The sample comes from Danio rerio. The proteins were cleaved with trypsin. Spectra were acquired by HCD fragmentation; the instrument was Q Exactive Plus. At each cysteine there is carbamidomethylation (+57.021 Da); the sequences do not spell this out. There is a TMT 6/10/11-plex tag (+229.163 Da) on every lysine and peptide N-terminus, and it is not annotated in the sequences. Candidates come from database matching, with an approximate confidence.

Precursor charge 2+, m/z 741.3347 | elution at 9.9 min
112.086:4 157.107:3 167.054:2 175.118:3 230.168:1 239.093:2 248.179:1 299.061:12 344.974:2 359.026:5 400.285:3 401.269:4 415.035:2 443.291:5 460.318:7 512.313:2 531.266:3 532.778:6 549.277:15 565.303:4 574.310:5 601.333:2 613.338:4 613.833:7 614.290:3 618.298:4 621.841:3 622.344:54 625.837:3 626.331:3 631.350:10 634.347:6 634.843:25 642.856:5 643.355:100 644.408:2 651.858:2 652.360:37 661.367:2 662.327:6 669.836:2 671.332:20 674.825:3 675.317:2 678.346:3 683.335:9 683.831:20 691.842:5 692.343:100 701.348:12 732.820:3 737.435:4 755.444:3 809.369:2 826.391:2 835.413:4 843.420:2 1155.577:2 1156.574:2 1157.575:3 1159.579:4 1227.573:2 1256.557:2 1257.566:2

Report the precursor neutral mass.
First m/z − 1.00728, then × 2: 1480.655 Da.

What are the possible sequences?
GRS[+79.9663]RS[+79.9663]PGYGR
Reliability: near certain, 99%
Close rivals: none

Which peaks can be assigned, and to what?
precursor-98^2 692.343, y5 549.277, b2 443.291, imm(R-17) 112.086, b5-98 835.413, y6-98 618.298, precursor-17^2 732.820, y1-18 157.107, y1 175.118, b3-98 512.313, tag ion 230.168

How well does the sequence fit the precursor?
The deviation from the calculated m/z of 741.3343 is +0.5 ppm.

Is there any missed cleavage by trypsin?
The number of missed sites is 2: after R2 and R4.

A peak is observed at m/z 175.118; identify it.
m/z 175.118, ion y1, the last residue (R), charge 1+.

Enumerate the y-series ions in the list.
y1 and y5.